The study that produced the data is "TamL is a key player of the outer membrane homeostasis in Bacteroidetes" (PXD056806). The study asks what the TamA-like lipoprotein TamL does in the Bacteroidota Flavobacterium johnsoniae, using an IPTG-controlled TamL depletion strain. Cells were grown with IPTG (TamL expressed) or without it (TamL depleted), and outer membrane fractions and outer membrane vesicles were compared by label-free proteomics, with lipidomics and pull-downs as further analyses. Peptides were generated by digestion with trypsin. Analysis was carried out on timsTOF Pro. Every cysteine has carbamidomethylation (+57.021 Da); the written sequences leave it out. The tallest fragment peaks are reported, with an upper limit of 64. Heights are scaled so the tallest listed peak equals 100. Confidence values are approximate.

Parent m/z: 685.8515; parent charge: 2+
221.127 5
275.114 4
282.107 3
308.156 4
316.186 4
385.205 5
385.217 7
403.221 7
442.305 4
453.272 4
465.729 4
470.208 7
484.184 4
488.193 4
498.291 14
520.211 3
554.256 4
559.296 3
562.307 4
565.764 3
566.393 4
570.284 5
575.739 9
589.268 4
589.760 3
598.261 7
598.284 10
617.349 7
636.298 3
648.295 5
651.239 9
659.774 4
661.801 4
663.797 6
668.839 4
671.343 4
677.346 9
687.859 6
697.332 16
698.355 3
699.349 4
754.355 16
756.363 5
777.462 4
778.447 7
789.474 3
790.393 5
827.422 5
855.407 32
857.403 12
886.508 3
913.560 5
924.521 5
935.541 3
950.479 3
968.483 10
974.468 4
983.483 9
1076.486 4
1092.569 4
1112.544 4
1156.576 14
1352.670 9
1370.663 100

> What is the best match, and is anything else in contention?
#1 LTSTITGVEM(+15.99)FR, 99%

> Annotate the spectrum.
m/z 855.407: y7
m/z 697.332: y5
m/z 754.355: y6
m/z 1156.576: y10
m/z 498.291: b5-18
m/z 968.483: y8
m/z 677.346: precursor-17^2
m/z 598.261: y4
m/z 617.349: b6
m/z 403.221: b4
m/z 570.284: y10-17^2
m/z 385.205: b4-18
m/z 316.186: int(TIT)
m/z 1092.569: y10-64
m/z 950.479: y8-18

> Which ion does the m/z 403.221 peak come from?
The ion at m/z 403.221 is b4, corresponding to the first 4 residues (LTST), charge 1+.